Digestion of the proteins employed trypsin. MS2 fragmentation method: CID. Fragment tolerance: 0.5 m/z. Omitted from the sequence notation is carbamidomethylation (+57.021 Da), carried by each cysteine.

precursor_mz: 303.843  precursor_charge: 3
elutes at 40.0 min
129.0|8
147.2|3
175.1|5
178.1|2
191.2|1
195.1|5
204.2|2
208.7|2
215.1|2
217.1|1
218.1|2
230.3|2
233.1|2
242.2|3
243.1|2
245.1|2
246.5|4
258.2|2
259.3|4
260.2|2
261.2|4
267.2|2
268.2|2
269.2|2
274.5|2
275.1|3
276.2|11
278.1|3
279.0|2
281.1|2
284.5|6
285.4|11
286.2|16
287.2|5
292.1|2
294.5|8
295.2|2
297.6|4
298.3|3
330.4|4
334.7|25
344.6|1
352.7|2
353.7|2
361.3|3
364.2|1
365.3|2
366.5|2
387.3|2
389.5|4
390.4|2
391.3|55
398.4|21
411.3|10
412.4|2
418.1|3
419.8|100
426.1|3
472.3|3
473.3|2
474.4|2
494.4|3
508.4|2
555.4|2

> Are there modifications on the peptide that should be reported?
Nope.

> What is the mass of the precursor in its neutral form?
908.507 Da. Working: subtract the proton mass 1.00728 from the m/z, then multiply by 3.

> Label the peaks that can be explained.
147.2 is y1; 204.2 is y2; 418.1 is y4; 555.4 is y5; 334.7 is y6++; 391.3 is y7++; 419.8 is y8++; 242.2 is b3; 286.2 is y3-NH3

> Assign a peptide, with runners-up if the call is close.
AGLLHDVGK, probability 98%